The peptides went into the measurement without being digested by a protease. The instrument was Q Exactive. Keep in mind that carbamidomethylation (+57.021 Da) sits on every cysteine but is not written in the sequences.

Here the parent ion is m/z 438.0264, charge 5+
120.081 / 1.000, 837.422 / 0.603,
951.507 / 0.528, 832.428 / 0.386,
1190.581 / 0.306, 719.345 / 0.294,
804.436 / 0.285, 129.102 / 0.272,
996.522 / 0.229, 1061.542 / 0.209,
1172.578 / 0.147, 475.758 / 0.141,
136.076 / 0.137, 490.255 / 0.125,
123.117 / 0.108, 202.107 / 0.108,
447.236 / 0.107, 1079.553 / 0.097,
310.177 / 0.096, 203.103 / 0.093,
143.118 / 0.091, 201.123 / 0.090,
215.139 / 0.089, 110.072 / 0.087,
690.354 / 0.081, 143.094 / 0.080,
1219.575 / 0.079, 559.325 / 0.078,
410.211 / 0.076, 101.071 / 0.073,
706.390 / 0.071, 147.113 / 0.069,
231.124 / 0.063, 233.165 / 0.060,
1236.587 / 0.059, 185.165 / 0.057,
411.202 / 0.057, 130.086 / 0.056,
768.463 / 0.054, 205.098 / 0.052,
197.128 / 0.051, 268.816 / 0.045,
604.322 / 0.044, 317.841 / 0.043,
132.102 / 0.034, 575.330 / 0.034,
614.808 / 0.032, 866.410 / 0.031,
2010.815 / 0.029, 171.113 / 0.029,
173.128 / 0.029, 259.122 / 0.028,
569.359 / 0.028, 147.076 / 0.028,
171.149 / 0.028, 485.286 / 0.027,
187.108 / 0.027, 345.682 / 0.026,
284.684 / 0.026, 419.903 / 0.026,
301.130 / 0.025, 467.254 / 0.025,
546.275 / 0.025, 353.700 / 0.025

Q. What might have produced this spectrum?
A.
1. DGRFKDIFQEIFDKHYK - very high

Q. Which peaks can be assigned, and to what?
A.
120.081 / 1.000 immonium F, 837.422 / 0.603 y(6),
951.507 / 0.528 ?, 832.428 / 0.386 b(7),
1190.581 / 0.306 y(9)-NH3, 719.345 / 0.294 b(6),
804.436 / 0.285 a(7), 129.102 / 0.272 y(1)-H2O,
996.522 / 0.229 ?, 1061.542 / 0.209 y(8)-H2O,
1172.578 / 0.147 ?, 475.758 / 0.141 y(7)++,
136.076 / 0.137 immonium Y, 490.255 / 0.125 b(8)++,
123.117 / 0.108 ?, 202.107 / 0.108 ?,
447.236 / 0.107 y(3), 1079.553 / 0.097 y(8),
310.177 / 0.096 y(2), 203.103 / 0.093 ?,
143.118 / 0.091 ?, 201.123 / 0.090 ?,
215.139 / 0.089 ?, 110.072 / 0.087 immonium H,
690.354 / 0.081 y(5), 143.094 / 0.080 ?,
1219.575 / 0.079 b(10)-NH3, 559.325 / 0.078 ?,
410.211 / 0.076 y(6)-H2O++, 101.071 / 0.073 immonium Q,
706.390 / 0.071 ?, 147.113 / 0.069 y(1),
231.124 / 0.063 ?, 233.165 / 0.060 ?,
1236.587 / 0.059 b(10), 185.165 / 0.057 ?,
411.202 / 0.057 ?, 130.086 / 0.056 y(1)-NH3,
768.463 / 0.054 ?, 205.098 / 0.052 ?,
197.128 / 0.051 ?, 268.816 / 0.045 ?,
604.322 / 0.044 b(5), 317.841 / 0.043 ?,
132.102 / 0.034 ?, 575.330 / 0.034 y(4),
614.808 / 0.032 ?, 866.410 / 0.031 ?,
2010.815 / 0.029 ?, 171.113 / 0.029 ?,
173.128 / 0.029 ?, 259.122 / 0.028 ?,
569.359 / 0.028 ?, 147.076 / 0.028 y(2)-NH3++,
171.149 / 0.028 ?, 485.286 / 0.027 ?,
187.108 / 0.027 ?, 345.682 / 0.026 y(5)++,
284.684 / 0.026 ?, 419.903 / 0.026 ?,
301.130 / 0.025 internal-HY, 467.254 / 0.025 ?,
546.275 / 0.025 ?, 353.700 / 0.025 ?